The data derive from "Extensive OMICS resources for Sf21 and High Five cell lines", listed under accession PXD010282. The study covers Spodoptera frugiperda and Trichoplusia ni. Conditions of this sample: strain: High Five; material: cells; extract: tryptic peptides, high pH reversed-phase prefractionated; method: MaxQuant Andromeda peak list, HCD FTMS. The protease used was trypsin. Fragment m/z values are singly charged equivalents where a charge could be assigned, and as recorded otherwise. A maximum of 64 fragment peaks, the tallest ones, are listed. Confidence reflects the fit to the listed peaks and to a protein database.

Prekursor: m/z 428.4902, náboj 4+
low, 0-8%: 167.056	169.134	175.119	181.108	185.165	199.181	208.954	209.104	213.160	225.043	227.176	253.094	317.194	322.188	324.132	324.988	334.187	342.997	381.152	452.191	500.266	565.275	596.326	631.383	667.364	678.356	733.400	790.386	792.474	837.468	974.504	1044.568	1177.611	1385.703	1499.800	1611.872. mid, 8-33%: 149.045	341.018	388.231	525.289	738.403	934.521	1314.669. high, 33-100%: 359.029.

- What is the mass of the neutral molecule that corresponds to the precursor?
  1709.932 Da. Working: subtract the proton mass 1.00728 from the m/z, then multiply by 4.

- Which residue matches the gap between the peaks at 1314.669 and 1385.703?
  gap=71.034; residue=alanine (A); residue mass=71.037

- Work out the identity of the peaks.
  y(1) (175.119), y(3) (317.194), y(4) (388.231), y(5) (525.289), y(6) (596.326), y(7) (667.364), y(7)++ (334.187), y(8) (738.403), y(9) (837.468), y(10) (934.521), y(12) (1177.611), y(13) (1314.669), y(14) (1385.703), y(15)+++ (500.266), y(16) (1611.872), b(2) (213.160), b(15)++ (733.400), a(2) (185.165), int(LAH) (322.188), int(AHD) (324.132), int(HDQ) (381.152), int(AHDQ) (452.191)

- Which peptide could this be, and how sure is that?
  VLLAHDQPVAAAHAAAR
Confidence: 99%
Other contenders: none in contention

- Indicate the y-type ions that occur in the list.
  y1, y3, y4, y5, y6, y7, y8, y9, y10, y12, y13, y14, y15 and y16.

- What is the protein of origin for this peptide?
  Lysosomal-trafficking regulator (LOC113497450, A0A7E5VWT8, Trichoplusia ni), residues 3380 to 3396.

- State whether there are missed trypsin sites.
  No.

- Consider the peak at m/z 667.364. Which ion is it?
  Ion y(7) is the peak at m/z 667.364: the last 7 residues (AAHAAAR), charge 1+.